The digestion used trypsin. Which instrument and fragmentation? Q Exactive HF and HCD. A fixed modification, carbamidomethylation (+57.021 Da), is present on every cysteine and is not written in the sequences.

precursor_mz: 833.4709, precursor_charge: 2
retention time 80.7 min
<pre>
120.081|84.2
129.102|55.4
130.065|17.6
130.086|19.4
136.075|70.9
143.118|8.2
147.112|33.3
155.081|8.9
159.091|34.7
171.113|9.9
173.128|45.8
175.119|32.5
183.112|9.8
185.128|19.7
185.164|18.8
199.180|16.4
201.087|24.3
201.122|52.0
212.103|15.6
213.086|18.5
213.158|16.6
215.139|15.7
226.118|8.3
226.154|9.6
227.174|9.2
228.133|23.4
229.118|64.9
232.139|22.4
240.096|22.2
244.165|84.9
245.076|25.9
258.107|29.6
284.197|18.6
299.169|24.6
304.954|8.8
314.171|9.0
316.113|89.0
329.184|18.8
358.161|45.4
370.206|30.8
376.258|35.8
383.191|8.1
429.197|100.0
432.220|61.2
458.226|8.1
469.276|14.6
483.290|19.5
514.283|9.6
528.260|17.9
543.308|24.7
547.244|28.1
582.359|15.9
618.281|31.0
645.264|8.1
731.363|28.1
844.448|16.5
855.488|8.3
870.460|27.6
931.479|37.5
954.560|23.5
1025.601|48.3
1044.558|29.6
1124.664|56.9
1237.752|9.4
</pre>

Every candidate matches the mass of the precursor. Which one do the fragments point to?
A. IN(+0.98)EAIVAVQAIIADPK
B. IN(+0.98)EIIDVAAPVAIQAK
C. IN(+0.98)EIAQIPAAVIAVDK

Selected: A, IN(+0.98)EAIVAVQAIIADPK. Ion matches (b and y): 11 for A, 3 for B and 4 for C.

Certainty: very high
Ions assigned:
y1-H2O	129.102
y1-NH3	130.086
y1	147.112
a2	201.122
y2-H2O	226.154
b2	229.118
y2	244.165
internal-AIV	284.197
internal-AVQ	299.169
internal-EAI	314.171
internal-N(+0.98)EA	316.113
b3	358.161
internal-AVQA	370.206
b4	429.197
y9-NH3++	469.276
y5	543.308
y8	855.488
y9	954.560
y10	1025.601
y11	1124.664
y12	1237.752